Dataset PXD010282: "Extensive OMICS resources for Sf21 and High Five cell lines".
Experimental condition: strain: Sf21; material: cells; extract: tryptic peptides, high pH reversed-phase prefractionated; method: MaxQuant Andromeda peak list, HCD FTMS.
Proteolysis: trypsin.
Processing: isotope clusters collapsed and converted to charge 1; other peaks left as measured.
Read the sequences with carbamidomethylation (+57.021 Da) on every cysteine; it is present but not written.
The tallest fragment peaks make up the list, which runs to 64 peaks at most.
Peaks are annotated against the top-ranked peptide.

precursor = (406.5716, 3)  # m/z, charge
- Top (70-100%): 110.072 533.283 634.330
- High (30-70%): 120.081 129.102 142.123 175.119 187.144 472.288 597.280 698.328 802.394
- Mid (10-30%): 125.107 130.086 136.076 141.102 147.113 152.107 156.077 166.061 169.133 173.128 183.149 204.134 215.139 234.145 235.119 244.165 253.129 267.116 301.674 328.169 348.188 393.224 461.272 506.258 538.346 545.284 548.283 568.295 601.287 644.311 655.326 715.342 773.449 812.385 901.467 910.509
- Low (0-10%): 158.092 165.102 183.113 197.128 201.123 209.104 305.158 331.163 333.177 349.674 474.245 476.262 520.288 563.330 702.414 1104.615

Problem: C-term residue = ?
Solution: Lysine, written K.

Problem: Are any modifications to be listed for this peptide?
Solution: No.

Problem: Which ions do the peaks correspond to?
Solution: 110.072 (imm(H)) | 129.102 (y1-H2O) | 130.086 (y1-NH3) | 147.113 (y1) | 183.149 (a2) | 234.145 (y2) | 331.163 (y3-NH3) | 348.188 (y3) | 461.272 (y4) | 702.414 (y7) | 773.449 (y8) | 910.509 (y9) | 1104.615 (y11)

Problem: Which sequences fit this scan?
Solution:
1. IPPHAAAVLNSK, almost certain, 99%

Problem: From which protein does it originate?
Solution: Phosphatidylinositol 4-kinase beta (LOC118268102, A0A9R0EC43, Spodoptera frugiperda), residues 382 to 393 (other genes whose proteins hold it: 1).